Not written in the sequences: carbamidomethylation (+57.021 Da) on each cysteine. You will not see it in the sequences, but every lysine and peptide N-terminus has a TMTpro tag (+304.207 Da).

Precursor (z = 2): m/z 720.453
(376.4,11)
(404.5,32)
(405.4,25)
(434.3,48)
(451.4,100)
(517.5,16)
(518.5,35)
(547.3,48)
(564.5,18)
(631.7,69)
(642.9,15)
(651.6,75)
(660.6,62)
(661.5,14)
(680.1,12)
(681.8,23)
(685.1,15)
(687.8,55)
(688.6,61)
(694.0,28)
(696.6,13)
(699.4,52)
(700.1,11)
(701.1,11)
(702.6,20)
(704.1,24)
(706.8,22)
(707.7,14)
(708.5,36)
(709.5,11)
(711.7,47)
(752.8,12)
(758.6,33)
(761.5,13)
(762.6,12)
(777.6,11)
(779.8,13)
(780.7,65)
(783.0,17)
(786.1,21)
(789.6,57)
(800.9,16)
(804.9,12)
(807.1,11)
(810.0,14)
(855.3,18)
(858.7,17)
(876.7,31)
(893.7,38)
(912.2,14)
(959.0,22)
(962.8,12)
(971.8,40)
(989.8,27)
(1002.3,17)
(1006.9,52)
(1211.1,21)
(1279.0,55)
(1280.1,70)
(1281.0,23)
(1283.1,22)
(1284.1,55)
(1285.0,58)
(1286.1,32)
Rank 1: ELIESIK (0.60); EIIESLK (0.35)
Fragment annotation under the best match:
(376.4,11) "?"
(404.5,32) "?"
(405.4,25) "?"
(434.3,48) "b1"
(451.4,100) "y1"
(517.5,16) "?"
(518.5,35) "?"
(547.3,48) "b2"
(564.5,18) "y2"
(631.7,69) "?"
(642.9,15) "?"
(651.6,75) "y3"
(660.6,62) "b3"
(661.5,14) "b3 isotope"
(680.1,12) "?"
(681.8,23) "?"
(685.1,15) "?"
(687.8,55) "?"
(688.6,61) "?"
(694.0,28) "?"
(696.6,13) "?"
(699.4,52) "?"
(700.1,11) "?"
(701.1,11) "?"
(702.6,20) "?"
(704.1,24) "?"
(706.8,22) "?"
(707.7,14) "?"
(708.5,36) "?"
(709.5,11) "?"
(711.7,47) "precursor-H2O 2+"
(752.8,12) "?"
(758.6,33) "?"
(761.5,13) "?"
(762.6,12) "?"
(777.6,11) "?"
(779.8,13) "?"
(780.7,65) "y4"
(783.0,17) "?"
(786.1,21) "?"
(789.6,57) "b4"
(800.9,16) "?"
(804.9,12) "?"
(807.1,11) "?"
(810.0,14) "?"
(855.3,18) "?"
(858.7,17) "?"
(876.7,31) "b5"
(893.7,38) "y5"
(912.2,14) "?"
(959.0,22) "?"
(962.8,12) "?"
(971.8,40) "?"
(989.8,27) "b6 or y6-NH3"
(1002.3,17) "?"
(1006.9,52) "y6"
(1211.1,21) "?"
(1279.0,55) "?"
(1280.1,70) "?"
(1281.0,23) "?"
(1283.1,22) "?"
(1284.1,55) "?"
(1285.0,58) "?"
(1286.1,32) "?"

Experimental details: Sample source (organism): Homo sapiens. Sample details: strain: Ramos; material: cells. Enzyme: trypsin. The experiment used CID for fragmentation. Expect fragment mass errors of up to 0.5 m/z.